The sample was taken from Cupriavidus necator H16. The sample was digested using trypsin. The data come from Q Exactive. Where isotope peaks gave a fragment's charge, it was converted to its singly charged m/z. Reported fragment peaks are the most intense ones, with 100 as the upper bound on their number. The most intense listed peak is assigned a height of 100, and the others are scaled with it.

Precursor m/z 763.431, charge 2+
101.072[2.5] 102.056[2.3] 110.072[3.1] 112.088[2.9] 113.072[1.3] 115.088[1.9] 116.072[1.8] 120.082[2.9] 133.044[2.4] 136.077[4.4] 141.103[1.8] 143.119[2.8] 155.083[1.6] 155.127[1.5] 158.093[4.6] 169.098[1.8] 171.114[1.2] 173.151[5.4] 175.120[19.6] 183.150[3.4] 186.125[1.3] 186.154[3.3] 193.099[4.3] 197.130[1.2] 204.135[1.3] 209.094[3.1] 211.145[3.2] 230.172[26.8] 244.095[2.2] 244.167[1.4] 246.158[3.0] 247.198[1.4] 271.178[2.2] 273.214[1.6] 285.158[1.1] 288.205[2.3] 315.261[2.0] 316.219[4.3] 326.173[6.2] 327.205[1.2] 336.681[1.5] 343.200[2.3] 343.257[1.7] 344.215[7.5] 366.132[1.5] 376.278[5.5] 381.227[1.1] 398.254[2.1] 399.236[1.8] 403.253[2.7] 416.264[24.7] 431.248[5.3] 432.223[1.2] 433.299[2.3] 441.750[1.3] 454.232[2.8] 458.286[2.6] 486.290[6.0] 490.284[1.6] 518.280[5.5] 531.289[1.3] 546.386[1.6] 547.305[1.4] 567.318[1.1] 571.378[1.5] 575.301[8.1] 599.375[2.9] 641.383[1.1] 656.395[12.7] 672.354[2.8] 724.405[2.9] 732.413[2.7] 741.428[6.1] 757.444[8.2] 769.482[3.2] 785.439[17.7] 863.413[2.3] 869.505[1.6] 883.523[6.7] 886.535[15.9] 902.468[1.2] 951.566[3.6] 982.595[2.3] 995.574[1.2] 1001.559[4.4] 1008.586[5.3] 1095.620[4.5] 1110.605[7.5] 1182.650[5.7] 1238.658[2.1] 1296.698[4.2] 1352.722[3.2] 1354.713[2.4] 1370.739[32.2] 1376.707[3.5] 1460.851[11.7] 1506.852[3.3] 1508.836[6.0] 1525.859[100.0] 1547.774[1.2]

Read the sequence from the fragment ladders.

Neutral mass 1524.847 Da (precursor m/z 763.431, 2+).

y series, read from the C-terminus, starting from water plus a proton (19.018):
y1 175.120: +156.102 = R
y2 288.205: +113.085 = L/I
y3 416.264: +128.059 = Q
y4 531.289: +115.025 = D
y6 741.428: +210.139 = a mass that would fit L/I + P
y8 951.566: +210.138 = a mass that would fit L/I + P
y9 1008.586: +57.020 = G
y10 1095.620: +87.034 = S
y11 1182.650: +87.030 = S
From the final y ion to the whole peptide (MH+): 343.20 = N with the terminal +229.16

b ladder from the N-terminus, baseline proton = 1.007:
b1 344.215: +343.208 = N with the terminal +229.16
b2 431.248: +87.033 = S
b3 518.280: +87.032 = S
b4 575.301: +57.021 = G
b5 672.354: +97.053 = P
b6 785.439: +113.085 = L/I
b8 995.574: +210.135 = a mass that would fit L/I + P
b9 1110.605: +115.031 = D
b10 1238.658: +128.053 = Q
Step from the final b ion to the whole peptide (MH+ - H2O): 269.19 = a mass that would fit L/I + R

So far the sequence reads (tmt)-NSSGPL<gap 210.135>DQLR, with masses in place of the unread parts. L = Leu or Ile.

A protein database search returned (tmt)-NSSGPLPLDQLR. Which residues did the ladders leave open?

210.135 = PL (calculated 210.137)
Its calculated mass is 1524.846 Da, and the precursor gives 1524.847.

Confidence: confident, 99%
Fragment matches:
1525.859	prec
230.172	tag ion
416.264	y3
175.120	y1
785.439	b6
757.444	a6
575.301	b4
344.215	b1
1110.605	b9
326.173	PLD internal
741.428	y6
1182.650	y11
518.280	b3
431.248	b2
1008.586	y9
158.093	y1-NH3
1095.620	y10
316.219	a1
951.566	y8
112.088	Imm-R-NH3
724.405	y6-NH3
454.232	PLDQ internal
672.354	b5
403.253	a2
101.072	Imm-Q
288.205	y2
271.178	y2-NH3
1238.658	b10
398.254	y3-H2O
399.236	y3-NH3
490.284	a3
547.305	a4
531.289	y4
995.574	b8
567.318	PLDQL internal